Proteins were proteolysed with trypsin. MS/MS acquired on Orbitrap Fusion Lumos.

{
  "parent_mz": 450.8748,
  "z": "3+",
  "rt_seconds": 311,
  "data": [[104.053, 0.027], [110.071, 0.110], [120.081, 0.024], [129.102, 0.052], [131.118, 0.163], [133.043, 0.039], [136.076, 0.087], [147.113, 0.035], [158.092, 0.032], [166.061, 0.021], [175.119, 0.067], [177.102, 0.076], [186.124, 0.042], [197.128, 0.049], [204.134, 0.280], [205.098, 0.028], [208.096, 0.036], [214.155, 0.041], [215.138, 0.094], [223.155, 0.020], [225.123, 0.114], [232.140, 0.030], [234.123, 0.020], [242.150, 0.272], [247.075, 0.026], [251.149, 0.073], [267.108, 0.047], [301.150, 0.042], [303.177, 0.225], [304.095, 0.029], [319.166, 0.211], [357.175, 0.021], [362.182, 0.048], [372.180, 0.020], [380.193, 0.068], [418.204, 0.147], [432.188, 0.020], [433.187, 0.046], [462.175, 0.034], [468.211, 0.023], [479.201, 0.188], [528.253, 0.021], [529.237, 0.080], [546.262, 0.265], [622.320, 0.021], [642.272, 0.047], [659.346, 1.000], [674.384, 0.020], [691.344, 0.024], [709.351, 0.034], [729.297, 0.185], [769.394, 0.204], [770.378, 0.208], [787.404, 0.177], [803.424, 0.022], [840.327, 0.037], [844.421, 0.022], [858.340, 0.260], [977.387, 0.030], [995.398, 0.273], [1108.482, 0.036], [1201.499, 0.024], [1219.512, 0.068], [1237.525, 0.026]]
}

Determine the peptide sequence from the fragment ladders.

The precursor appears at m/z 450.8748 with charge 3+; its neutral mass is 1349.603 Da.

y series, read from the C-terminus, beginning at water plus a proton (19.018):
y1 175.119: +156.101 = R
y? 479.201: +304.082 = unidentified residues
y? 642.272: +163.071 = Y
y? 729.297: +87.025 = S
y? 858.340: +129.043 = E
y? 995.398: +137.058 = H
y? 1108.482: +113.084 = L/I
y? 1237.525: +129.043 = E
What remains between the final y ion and the whole peptide (MH+)? 113.08 = L/I

b series, N-terminal end first, starting from the mass of a proton (1.007):
b? 622.320: +621.313 = unidentified residues
b? 709.351: +87.031 = S

Sequence with mass gaps: LELHESY[304.082]R. Any L could be I.

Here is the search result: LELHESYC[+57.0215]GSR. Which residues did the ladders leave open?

304.082 = C[+57.0215]GS (calculated 304.084)
The whole peptide comes to 1349.603 Da, against 1349.603 measured.

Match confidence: 0.99
Peak annotations:
995.40	y8
858.34	y7
479.20	y4
729.30	y6
225.12	b2-18
110.07	imm(H)
215.14	a2
136.08	imm(Y)
1219.51	y10-18
380.19	int. ELH
175.12	y1
362.18	int. ELH-18
642.27	y5
133.04	imm(C(cam))
840.33	y7-18
1108.48	y9
462.18	y4-17
709.35	b6
158.09	y1-17
977.39	y8-18
1237.53	y10
691.34	b6-18
622.32	b5